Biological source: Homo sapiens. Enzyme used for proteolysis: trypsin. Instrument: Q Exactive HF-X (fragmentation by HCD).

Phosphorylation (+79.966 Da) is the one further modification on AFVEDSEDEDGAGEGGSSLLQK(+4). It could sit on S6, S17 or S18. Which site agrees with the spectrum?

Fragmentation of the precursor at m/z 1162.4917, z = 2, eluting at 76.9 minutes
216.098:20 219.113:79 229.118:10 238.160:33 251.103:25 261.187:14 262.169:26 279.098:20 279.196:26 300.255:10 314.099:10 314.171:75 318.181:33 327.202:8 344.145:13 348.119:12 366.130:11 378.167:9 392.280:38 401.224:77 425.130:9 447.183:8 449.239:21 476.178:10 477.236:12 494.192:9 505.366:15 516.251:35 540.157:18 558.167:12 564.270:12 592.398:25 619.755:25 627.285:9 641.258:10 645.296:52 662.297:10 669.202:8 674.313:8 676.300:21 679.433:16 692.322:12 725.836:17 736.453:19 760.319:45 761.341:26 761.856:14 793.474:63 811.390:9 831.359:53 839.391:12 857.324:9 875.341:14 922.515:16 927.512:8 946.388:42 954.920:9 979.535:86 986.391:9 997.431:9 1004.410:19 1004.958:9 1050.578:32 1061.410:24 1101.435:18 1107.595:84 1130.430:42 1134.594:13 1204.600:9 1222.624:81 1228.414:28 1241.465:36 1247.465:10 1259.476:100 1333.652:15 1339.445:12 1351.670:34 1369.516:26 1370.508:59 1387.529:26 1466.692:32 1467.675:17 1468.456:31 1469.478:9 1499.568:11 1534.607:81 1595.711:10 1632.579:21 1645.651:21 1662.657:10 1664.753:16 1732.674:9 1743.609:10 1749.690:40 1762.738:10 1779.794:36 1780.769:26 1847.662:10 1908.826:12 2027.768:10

The modification lies on S6, hence AFVEDS(ph)EDEDGAGEGGSSLLQK(+4). It is S6, and not S17, that fits y10 at 979.535, y12 at 1107.595 and y13 at 1222.624. It is S6, and not S18, that fits y10 at 979.535, y12 at 1107.595 and y13 at 1222.624.

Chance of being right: 0.99
Identified fragments: y2 = 279.196, y3 = 392.280, y4 = 505.366, y5 = 592.398, y6 = 679.433, y7 = 736.453, y8 = 793.474, y9 = 922.515, y10 = 979.535, y11 = 1050.578, y12 = 1107.595, y13 = 1222.624, y14 = 1351.670, y15 = 1466.692, y17 = 1762.738, b2 = 219.113, b3 = 318.181, y2-H2O = 261.187, y2-NH3 = 262.169, y13-H2O = 1204.600, y14-H2O = 1333.652, y17-H3PO4 = 1664.753, y18-H3PO4 = 1779.794, y19-H3PO4 = 1908.826, y19-H3PO4++ = 954.920, b7-H3PO4 = 760.319, b8-H3PO4 = 875.341, b12-H3PO4 = 1247.465, b20-H2O = 2027.768, VED internal = 344.145